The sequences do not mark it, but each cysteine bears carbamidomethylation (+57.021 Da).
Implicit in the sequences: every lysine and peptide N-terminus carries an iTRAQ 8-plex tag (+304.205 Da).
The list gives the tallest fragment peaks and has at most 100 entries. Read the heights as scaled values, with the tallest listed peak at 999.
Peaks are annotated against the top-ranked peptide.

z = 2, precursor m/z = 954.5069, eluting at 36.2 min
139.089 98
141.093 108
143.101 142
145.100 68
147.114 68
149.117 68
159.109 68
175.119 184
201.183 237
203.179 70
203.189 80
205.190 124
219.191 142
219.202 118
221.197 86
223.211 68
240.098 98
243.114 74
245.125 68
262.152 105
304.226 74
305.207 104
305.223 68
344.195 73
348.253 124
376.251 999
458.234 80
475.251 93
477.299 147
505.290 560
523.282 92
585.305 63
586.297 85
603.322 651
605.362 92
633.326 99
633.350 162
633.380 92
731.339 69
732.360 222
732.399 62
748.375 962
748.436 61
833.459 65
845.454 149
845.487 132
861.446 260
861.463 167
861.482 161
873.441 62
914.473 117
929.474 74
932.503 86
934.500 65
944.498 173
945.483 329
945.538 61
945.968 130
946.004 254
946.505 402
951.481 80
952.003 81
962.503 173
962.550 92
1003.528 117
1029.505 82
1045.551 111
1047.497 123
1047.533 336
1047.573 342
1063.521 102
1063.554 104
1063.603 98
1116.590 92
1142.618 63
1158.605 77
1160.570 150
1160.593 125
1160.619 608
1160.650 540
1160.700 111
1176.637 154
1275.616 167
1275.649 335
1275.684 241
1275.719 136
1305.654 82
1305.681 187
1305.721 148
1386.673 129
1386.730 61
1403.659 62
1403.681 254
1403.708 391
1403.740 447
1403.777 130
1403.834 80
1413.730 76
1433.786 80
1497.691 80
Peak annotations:
175.119	y(1)
245.125	y(2)-NH3
262.152	y(2)
344.195	y(3)-NH3
348.253	a(1)
376.251	b(1)
458.234	y(4)-NH3
477.299	a(2)
505.290	b(2)
585.305	y(5)-H2O
586.297	y(5)-NH3
603.322	y(5)
605.362	a(3)
633.350	b(3)
731.339	b(4)-NH3
732.360	y(6)
748.375	b(4)
845.454	y(7)
861.463	b(5)
929.474	y(8)-NH3
944.498	b(6)-H2O
945.483	precursor-H2O^2
946.004	precursor-NH3^2
946.505	y(8)
962.503	b(6)
1045.551	b(7)-H2O
1047.533	y(9)
1063.554	b(7)
1142.618	y(10)-H2O
1160.619	y(10)
1176.637	b(8)
1275.649	y(11)
1305.681	b(9)
1386.673	y(12)-NH3
1403.708	y(12)
Possible sequences:
1. AEQDITTLEQNVSR (confidence 99%)
Mods: only the fixed ones; Elemental formula: C72[13C]7H134N23[15N]O30; Calculated monoisotopic mass: 1906.9903 Da; Explained intensity: 53%; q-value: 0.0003; Neutral mass: 1906.999 Da; Residues whose order the peaks leave open: Q10-V12

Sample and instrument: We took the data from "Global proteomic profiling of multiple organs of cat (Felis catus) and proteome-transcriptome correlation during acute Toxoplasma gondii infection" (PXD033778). The sample under study is from Felis catus. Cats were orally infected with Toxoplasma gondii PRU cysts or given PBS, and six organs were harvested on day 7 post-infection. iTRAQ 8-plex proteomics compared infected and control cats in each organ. Conditions of this sample: time: 7 days post-infection. Proteins were digested with trypsin. These spectra were measured on TripleTOF 5600.